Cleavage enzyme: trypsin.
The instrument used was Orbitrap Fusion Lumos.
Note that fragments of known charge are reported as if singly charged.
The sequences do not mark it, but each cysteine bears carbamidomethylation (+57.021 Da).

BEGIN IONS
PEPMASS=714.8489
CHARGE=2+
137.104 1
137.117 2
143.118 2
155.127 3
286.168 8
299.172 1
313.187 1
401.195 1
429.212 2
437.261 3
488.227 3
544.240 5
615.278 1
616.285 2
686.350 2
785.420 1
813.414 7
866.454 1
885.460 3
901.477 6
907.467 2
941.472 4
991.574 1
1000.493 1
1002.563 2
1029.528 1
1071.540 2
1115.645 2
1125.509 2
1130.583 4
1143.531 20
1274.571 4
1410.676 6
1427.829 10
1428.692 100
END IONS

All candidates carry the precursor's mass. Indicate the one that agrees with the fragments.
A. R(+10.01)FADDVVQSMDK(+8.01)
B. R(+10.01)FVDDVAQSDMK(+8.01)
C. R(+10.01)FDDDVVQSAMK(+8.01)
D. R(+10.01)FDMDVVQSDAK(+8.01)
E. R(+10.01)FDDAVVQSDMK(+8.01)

Select E (R(+10.01)FDDAVVQSDMK(+8.01)).

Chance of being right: 99%
What each peak is:
* 137.12 = y1-H2O
* 155.13 = y1
* 286.17 = y2
* 401.20 = y3
* 429.21 = b3
* 488.23 = y4
* 544.24 = b4
* 615.28 = b5
* 616.29 = y5
* 785.42 = a7
* 813.41 = b7
* 885.46 = y8
* 941.47 = b8
* 1000.49 = y9
* 1143.53 = b10
* 1274.57 = b11
* 1428.69 = precursor